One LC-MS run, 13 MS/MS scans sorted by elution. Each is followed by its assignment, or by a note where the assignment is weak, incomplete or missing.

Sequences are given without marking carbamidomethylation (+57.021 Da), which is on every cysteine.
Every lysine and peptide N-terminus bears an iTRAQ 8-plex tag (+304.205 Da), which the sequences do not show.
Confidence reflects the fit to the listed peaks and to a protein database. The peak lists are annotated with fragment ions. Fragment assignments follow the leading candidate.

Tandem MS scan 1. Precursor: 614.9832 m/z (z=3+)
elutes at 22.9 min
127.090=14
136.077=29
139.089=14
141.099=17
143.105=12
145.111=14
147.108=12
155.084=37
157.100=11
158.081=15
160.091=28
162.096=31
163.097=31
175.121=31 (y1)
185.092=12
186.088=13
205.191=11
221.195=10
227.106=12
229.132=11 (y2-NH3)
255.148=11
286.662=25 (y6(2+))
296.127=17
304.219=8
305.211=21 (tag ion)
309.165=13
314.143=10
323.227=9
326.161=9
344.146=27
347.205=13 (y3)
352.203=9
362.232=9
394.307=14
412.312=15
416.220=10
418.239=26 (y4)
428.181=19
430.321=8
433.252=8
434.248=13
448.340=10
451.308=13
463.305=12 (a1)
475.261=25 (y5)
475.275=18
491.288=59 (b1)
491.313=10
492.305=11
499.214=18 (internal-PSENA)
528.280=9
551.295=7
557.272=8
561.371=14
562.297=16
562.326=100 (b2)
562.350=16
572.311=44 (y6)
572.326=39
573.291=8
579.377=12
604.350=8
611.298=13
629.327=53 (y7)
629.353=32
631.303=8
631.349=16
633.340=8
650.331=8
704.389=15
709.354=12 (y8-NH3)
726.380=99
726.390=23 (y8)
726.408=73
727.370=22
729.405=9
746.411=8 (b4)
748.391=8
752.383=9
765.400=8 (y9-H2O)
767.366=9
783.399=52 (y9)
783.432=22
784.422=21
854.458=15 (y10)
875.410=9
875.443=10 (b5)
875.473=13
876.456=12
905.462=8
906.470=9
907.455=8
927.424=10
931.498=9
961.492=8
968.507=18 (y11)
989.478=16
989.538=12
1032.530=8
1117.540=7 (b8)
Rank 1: WAPSENAGPGPGATAR 99%
Molecular formula: C73[13C]7H123N24[15N]O25; Observed mass: 1841.928 Da

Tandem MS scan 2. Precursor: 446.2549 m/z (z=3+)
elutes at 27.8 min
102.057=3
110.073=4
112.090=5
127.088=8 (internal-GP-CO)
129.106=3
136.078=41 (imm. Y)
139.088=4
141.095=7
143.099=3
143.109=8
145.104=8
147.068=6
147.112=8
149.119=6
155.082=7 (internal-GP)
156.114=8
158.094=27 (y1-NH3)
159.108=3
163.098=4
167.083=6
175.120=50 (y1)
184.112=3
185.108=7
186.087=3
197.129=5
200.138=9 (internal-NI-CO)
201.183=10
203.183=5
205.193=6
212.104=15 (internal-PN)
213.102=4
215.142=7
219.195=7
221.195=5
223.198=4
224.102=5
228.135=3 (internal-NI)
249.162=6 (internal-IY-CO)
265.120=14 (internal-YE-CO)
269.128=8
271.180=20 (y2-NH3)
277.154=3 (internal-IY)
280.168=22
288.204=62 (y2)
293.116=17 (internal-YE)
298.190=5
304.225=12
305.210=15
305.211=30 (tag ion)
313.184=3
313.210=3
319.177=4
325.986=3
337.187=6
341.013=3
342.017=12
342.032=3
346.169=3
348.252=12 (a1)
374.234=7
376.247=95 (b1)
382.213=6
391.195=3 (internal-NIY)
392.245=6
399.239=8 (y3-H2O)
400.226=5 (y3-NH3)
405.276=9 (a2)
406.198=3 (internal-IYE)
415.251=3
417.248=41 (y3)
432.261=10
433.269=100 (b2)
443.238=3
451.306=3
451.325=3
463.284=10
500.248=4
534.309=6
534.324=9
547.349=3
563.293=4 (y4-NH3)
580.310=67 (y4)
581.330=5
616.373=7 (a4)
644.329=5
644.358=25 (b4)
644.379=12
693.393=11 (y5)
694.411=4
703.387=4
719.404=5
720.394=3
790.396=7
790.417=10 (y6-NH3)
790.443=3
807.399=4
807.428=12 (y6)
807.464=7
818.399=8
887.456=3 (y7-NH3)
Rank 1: AGPNIYELR 99%
Molecular formula: C53[13C]7H97N16[15N]O17; Observed mass: 1335.743 Da

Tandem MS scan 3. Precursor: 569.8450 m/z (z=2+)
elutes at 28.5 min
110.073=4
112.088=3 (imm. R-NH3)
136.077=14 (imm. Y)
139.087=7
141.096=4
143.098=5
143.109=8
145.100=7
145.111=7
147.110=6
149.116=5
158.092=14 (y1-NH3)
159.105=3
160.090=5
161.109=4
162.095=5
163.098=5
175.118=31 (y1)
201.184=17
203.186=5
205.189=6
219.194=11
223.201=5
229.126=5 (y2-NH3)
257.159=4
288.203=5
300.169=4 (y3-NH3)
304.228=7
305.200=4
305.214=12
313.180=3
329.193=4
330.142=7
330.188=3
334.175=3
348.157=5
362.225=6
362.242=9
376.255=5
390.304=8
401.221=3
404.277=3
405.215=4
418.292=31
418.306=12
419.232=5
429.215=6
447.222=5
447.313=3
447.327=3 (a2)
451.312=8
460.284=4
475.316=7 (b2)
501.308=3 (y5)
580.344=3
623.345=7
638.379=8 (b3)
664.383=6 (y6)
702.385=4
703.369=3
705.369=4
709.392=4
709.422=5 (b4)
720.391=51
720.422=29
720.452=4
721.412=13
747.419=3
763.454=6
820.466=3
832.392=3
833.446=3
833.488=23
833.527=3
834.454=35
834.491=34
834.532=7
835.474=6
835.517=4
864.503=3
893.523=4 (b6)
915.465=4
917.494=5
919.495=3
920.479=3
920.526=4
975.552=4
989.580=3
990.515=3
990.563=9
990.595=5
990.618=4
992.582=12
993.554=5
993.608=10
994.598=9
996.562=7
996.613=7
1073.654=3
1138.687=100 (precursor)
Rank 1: GIYALAAR 75% / LPYSVVR via the M+1 peak 10%
Observed mass: 1137.675 Da

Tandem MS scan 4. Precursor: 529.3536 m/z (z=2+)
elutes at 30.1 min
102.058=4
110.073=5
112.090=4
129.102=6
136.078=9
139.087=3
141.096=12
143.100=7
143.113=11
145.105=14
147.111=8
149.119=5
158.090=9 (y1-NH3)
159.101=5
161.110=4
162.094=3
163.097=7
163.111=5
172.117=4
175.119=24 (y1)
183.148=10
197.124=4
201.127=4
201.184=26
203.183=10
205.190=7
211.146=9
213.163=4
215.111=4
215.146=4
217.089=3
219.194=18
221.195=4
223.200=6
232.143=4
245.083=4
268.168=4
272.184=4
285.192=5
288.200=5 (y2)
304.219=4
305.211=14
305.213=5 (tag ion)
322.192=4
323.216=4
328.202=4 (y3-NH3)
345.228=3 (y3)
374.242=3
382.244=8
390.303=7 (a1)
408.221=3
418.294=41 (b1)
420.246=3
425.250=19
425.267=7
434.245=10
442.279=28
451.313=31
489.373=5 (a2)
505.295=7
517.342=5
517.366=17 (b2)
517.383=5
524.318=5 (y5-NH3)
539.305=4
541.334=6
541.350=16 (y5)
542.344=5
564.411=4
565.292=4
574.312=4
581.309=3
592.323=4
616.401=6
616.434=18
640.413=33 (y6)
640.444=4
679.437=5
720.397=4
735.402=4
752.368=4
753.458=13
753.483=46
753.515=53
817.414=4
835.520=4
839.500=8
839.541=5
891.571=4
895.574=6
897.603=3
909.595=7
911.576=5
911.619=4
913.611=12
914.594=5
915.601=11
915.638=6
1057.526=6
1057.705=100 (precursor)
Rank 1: LVPVGLR 60% / LVVPGLR 35%
Observed mass: 1056.693 Da

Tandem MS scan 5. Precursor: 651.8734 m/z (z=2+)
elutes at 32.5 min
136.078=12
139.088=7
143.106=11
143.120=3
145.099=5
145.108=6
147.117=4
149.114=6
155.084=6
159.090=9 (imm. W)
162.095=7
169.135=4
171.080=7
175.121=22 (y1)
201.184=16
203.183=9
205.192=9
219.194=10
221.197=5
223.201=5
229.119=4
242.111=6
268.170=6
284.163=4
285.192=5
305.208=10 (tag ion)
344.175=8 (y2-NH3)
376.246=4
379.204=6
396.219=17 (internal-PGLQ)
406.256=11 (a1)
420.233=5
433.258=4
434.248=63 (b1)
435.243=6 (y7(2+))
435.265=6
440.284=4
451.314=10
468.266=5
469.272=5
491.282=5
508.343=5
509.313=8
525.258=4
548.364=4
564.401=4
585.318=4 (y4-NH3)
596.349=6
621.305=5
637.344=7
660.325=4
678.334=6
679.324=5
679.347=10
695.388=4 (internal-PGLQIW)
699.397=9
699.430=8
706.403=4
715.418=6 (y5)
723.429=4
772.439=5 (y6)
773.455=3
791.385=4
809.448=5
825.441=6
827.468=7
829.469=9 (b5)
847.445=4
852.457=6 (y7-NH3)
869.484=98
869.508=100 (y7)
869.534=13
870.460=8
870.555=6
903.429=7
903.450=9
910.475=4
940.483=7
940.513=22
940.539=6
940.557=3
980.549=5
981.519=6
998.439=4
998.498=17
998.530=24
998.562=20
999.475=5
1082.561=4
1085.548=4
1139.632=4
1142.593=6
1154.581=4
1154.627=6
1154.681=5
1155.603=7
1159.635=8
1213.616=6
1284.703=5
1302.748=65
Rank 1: EPGLQIWR 98%
Molecular formula: C53[13C]7H95N16[15N]O15; Observed mass: 1301.732 Da

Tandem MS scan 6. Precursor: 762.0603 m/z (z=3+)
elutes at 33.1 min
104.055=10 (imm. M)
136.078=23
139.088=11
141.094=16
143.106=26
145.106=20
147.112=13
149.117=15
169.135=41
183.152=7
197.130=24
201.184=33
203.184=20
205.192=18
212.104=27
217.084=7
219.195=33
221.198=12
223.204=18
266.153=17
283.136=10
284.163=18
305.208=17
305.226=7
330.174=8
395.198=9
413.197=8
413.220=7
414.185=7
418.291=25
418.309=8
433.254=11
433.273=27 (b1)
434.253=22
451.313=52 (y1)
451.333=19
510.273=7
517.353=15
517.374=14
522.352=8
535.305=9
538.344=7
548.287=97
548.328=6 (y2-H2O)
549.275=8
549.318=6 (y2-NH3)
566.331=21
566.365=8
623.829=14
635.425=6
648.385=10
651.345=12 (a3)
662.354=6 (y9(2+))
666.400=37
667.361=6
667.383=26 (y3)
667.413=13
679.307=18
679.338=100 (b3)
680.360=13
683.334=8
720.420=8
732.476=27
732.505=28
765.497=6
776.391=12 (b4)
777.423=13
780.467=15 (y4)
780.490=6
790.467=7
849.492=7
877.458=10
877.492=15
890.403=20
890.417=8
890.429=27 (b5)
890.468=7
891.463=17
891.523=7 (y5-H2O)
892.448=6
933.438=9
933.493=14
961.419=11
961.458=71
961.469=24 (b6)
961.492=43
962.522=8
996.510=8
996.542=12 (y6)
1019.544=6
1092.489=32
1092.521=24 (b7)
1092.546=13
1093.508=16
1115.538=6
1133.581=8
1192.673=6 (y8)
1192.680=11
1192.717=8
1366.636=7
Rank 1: QDMPNAMPVSELTDK 99%
Molecular formula: C83[13C]14H162N24[15N]2O32S2; Observed mass: 2283.159 Da

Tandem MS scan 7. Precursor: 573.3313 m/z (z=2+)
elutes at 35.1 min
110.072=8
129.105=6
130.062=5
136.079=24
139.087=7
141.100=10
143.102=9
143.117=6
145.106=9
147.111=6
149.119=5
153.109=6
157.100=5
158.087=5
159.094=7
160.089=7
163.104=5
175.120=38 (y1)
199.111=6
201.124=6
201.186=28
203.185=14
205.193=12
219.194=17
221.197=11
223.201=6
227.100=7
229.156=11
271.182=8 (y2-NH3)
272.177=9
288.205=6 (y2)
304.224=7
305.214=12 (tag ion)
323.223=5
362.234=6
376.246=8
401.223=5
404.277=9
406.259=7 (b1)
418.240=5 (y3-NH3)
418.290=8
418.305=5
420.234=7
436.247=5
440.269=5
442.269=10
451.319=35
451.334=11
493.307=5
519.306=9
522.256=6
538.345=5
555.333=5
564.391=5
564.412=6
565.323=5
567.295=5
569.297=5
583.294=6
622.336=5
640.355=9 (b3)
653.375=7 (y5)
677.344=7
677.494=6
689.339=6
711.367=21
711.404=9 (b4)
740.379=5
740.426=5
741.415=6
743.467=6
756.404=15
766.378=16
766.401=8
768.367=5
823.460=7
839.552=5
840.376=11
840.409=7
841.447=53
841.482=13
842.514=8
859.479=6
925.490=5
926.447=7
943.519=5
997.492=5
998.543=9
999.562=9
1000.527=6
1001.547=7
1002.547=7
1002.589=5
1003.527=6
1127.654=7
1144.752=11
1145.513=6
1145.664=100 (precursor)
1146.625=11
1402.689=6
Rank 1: TSFAFLR 90%
Molecular formula: C47[13C]7H84N13[15N]O13; Observed mass: 1144.648 Da

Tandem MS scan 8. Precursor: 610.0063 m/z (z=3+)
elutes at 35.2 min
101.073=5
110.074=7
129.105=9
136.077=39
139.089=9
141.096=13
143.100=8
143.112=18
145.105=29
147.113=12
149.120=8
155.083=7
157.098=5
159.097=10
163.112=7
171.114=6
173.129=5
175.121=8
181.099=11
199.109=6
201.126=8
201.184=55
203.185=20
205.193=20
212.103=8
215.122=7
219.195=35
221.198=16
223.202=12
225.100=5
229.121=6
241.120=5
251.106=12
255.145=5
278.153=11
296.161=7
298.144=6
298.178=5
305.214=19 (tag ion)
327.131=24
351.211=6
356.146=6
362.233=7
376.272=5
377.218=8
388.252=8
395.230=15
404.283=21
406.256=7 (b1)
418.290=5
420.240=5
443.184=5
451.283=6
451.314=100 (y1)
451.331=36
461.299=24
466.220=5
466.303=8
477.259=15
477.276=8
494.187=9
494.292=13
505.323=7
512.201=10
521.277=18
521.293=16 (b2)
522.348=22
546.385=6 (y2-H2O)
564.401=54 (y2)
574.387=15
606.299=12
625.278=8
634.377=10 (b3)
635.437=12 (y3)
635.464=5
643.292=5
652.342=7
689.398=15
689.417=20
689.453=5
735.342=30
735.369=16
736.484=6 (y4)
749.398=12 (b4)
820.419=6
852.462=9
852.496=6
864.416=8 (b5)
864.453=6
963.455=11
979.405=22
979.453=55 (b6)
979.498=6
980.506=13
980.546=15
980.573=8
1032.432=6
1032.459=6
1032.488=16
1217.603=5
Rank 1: TDLDDDITALK 99%
Molecular formula: C65[13C]14H134N18[15N]2O28; Observed mass: 1826.997 Da

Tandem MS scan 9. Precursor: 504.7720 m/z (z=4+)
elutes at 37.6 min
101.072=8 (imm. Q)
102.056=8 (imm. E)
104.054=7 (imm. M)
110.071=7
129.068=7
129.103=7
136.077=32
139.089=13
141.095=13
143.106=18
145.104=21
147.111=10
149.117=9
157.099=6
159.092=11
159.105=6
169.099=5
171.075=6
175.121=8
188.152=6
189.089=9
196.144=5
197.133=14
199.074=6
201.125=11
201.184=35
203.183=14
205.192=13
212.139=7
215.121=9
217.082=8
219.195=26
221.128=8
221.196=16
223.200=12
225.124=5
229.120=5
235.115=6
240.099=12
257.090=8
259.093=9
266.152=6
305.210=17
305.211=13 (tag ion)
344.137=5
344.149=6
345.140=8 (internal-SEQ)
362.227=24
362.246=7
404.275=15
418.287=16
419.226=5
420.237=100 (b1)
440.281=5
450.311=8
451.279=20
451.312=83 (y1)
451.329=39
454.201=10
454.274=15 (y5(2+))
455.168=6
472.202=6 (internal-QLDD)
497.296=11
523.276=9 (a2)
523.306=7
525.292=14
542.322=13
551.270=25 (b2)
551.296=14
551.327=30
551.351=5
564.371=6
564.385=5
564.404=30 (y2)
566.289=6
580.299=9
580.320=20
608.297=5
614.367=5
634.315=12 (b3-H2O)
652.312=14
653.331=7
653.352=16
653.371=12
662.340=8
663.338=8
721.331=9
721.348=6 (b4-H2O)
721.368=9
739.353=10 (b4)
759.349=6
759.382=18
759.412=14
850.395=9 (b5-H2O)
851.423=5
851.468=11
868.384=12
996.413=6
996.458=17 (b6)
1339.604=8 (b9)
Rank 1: DMTSEQLDDILK 99%
Molecular formula: C72[13C]14H146N20[15N]2O30S; Observed mass: 2015.059 Da

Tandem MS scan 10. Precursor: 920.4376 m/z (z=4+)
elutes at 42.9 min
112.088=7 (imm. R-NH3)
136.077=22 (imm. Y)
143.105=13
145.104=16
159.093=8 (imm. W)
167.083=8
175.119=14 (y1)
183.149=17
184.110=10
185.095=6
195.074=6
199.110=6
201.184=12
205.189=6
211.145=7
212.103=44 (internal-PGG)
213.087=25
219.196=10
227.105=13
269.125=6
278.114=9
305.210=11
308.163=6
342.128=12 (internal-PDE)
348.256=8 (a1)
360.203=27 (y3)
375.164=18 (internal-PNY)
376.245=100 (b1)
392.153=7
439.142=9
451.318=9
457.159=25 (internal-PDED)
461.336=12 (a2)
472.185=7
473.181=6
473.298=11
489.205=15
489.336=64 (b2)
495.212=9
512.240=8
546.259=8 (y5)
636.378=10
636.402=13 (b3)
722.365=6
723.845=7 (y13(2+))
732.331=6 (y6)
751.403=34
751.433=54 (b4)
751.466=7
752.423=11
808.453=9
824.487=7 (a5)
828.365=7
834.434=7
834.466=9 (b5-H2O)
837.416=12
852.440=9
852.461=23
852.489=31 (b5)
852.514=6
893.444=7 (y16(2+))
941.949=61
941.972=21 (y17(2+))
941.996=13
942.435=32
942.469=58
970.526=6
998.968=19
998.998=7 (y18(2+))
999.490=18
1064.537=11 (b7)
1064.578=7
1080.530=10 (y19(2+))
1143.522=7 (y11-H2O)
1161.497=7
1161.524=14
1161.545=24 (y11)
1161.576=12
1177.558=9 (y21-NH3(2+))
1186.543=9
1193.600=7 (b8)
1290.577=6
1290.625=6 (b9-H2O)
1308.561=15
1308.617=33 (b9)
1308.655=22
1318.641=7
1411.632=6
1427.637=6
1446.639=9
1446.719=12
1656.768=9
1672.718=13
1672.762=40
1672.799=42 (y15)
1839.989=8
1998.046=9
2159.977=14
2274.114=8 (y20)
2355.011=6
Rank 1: AIFDTPDEDPNYNPLPEERPGGFAWGEGQR 99%
Molecular formula: C157[13C]7H236N43[15N]O53; Observed mass: 3677.721 Da

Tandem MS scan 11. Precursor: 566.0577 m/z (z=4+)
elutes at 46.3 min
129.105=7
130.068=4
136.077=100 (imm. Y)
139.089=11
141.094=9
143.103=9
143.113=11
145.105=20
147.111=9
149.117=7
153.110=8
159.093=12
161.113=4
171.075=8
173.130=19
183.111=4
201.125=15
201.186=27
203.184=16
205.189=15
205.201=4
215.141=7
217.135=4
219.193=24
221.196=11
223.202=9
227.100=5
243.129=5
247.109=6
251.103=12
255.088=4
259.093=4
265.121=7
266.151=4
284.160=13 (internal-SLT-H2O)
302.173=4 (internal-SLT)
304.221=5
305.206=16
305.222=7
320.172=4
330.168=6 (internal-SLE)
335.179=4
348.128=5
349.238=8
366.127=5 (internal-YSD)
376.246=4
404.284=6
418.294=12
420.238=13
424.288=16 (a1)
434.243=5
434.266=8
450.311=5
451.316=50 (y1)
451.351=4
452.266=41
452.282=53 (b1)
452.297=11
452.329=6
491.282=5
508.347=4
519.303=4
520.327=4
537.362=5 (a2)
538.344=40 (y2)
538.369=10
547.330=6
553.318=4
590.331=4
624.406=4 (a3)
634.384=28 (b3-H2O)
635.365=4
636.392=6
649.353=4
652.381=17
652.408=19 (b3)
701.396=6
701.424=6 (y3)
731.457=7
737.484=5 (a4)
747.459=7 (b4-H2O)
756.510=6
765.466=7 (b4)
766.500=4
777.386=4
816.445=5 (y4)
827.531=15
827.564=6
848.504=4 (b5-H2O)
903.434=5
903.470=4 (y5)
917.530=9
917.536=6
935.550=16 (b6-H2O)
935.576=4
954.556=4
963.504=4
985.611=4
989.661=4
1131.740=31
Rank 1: FISLTSLEYSDYSK 99%
Molecular formula: C90[13C]14H161N21[15N]2O32; Observed mass: 2260.202 Da

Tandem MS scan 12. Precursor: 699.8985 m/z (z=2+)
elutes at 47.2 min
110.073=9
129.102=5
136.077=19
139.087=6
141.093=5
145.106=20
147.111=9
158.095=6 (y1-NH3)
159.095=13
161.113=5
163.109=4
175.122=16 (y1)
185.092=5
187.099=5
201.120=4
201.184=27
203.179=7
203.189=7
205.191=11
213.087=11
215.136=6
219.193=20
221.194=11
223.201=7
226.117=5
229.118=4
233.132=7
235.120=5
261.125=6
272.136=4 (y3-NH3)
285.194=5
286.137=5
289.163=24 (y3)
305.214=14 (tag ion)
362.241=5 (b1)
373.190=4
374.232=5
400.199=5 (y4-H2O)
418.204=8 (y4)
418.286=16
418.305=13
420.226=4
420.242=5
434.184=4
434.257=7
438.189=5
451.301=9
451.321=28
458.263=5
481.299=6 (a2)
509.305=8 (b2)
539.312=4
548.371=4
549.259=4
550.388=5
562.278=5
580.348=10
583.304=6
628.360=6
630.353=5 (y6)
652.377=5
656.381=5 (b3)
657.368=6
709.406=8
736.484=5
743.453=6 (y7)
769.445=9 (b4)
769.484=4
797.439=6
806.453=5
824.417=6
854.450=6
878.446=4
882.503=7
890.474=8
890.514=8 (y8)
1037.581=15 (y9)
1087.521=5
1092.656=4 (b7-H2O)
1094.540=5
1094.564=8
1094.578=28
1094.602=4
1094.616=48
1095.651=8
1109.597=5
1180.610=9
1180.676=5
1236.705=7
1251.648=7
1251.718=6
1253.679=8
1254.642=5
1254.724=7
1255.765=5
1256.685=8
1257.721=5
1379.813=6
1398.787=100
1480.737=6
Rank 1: GFFLLVEGGR 90%
Molecular formula: C59[13C]7H103N16[15N]O16; Observed mass: 1397.782 Da

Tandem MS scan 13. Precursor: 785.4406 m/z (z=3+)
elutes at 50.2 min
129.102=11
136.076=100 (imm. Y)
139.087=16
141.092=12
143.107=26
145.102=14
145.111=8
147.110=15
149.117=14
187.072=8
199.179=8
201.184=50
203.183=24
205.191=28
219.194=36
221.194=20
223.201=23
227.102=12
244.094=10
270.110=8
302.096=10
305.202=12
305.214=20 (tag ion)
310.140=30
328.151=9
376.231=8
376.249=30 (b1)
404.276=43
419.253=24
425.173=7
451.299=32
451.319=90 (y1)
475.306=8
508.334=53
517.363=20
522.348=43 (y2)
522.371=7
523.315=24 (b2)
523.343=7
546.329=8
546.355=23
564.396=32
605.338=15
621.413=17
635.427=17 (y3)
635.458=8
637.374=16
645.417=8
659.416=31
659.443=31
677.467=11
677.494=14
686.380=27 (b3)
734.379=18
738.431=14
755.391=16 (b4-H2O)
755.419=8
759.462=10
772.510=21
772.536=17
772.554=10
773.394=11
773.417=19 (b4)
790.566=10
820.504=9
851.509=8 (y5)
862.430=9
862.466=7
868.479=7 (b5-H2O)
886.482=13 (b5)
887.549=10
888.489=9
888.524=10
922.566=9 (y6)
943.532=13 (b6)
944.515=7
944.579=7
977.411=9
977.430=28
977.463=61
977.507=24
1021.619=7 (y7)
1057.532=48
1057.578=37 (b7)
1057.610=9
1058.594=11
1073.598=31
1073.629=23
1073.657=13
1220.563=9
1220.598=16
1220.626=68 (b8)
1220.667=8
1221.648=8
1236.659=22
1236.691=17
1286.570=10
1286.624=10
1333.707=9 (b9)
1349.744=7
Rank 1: AFYSLGNYIVASEIAK 99%
Molecular formula: C96[13C]14H172N24[15N]2O30; Observed mass: 2353.300 Da

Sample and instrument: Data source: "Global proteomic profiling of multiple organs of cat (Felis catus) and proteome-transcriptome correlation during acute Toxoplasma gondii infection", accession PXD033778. Organism: Felis catus. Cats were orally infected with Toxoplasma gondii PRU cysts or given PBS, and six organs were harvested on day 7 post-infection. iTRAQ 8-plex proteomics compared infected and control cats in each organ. The sample: time: 7 days post-infection. The digest was prepared with trypsin. What were the spectra measured on? TripleTOF 5600.